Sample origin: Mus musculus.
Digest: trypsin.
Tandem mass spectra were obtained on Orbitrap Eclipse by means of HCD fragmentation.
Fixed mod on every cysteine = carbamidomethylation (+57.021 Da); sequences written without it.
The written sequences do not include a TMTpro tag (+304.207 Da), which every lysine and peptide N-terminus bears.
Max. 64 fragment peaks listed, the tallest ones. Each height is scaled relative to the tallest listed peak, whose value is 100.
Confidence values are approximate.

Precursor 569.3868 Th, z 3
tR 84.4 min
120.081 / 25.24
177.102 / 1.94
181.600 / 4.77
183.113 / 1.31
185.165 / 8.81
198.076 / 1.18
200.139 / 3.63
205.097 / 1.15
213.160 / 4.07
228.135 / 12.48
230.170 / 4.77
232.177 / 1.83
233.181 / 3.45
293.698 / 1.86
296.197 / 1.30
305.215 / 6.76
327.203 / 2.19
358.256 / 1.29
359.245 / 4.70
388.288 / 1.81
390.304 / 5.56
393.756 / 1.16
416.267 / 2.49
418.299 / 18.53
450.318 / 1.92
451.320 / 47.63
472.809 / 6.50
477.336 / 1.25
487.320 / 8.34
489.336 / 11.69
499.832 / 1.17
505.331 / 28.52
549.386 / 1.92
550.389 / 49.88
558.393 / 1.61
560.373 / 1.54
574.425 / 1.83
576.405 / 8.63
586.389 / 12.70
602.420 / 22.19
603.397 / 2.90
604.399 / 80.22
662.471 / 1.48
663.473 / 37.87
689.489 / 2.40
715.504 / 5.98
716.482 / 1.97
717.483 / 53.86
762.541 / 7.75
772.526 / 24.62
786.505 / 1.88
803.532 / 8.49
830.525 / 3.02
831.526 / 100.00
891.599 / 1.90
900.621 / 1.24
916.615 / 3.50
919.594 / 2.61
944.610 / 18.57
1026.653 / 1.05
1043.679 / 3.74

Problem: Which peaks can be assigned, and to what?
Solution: b5 = 831.526, b3 = 604.399, b4 = 717.483, y2 = 550.389, y1 = 451.320, y3 = 663.473, b2 = 505.331, b6 = 944.610, b1 = 418.299, b3-H2O = 586.389, int. LN = 228.135, int. VL-CO = 185.165, a3 = 576.405, a5 = 803.532, b2-H2O = 487.320, y4 = 762.541, whole tag = 305.215, a1 = 390.304, int. VL = 213.160, b7 = 1043.679, int. LN-CO = 200.139, a6 = 916.615, a4 = 689.489, int. VLN = 327.203, a2 = 477.336, b7-NH3 = 1026.653

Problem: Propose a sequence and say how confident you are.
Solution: LSVLNLVIVK
Conf.: 99%

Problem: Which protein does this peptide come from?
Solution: Small ribosomal subunit protein eS6 (Rps6, P62754), residues 106 to 115.